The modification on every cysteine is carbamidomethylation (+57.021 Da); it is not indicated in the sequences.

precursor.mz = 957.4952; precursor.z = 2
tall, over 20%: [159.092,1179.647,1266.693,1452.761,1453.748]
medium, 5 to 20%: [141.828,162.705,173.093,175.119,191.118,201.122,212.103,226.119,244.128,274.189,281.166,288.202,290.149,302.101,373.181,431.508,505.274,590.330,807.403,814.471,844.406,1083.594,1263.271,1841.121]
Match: TAAFAWSPGPNPLVATGTR, 90%
Calculated monoisotopic mass: 1912.9795 Da | Error: -1.9 ppm | Matched intensity: 65% | Bonds covered: 8 of 18 | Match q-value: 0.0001 | Measured neutral mass: 1912.976 Da | Order not fixed by the main ion series: T1-A2, F4-A5, P8-N11, P12-V14, A15-T18
Peak labels:
| m/z | ion |
|---|---|
| 175.119 | y1 |
| 505.274 | y5 |
| 814.471 | y8 |
| 1179.647 | y12 |
| 590.330 | y12++ |
| 1266.693 | y13 |
| 1452.761 | y14 |
| 173.093 | b2 |
| 244.128 | b3 |
| 226.119 | b3-H2O |
| 212.103 | int(PN) |
| 290.149 | int(AAF) |
| 159.092 | immonium W |

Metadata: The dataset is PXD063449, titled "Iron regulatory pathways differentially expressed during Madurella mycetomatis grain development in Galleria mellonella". The sample was prepared from Madurella mycetomatis. Sample details: strain: MM55; material: mycelia; treatment: iron limitation; time: 7 days; medium: iron-deplete yeast nitrogen base with glucose and glutamine, pH 6.5; extract: SDS lysate, FASP tryptic digest. For digestion, trypsin was used. Acquisition: HCD on Q Exactive.